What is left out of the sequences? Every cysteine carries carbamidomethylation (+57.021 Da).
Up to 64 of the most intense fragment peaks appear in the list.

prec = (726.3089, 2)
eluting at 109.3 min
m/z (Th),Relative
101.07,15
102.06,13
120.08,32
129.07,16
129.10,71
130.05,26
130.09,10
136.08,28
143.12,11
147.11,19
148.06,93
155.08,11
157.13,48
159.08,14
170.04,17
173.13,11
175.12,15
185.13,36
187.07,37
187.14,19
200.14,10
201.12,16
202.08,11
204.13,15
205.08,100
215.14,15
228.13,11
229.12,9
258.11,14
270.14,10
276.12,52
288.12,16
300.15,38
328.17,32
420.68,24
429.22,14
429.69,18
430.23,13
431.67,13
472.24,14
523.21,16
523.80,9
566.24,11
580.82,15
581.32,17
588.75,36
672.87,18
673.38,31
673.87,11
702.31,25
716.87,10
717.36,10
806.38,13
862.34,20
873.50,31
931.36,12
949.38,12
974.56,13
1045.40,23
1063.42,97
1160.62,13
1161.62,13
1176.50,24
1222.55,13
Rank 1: MPVTTGDCSNIAGE [98%]
Modifications: only the fixed ones
Formula: C57H94N16O24S2
Precursor mass error: -2.5 ppm
Intensity explained: 40%
Bonds covered: 9 of 13
Annotation: imm E (102.06); y1-H2O (130.05); y1 (148.06); y2-H2O (187.07); y2 (205.08); y3-H2O (258.11); y3 (276.12); b3 (328.17); b4 (429.22); b7 (702.31); b8 (862.34); b9-H2O (931.36); b9 (949.38); b10-H2O (1045.40); b10 (1063.42); b11 (1176.50)

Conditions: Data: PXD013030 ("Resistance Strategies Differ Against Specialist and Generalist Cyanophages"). Proteins were cut into peptides with trypsin. Data were collected with HCD fragmentation on Q Exactive.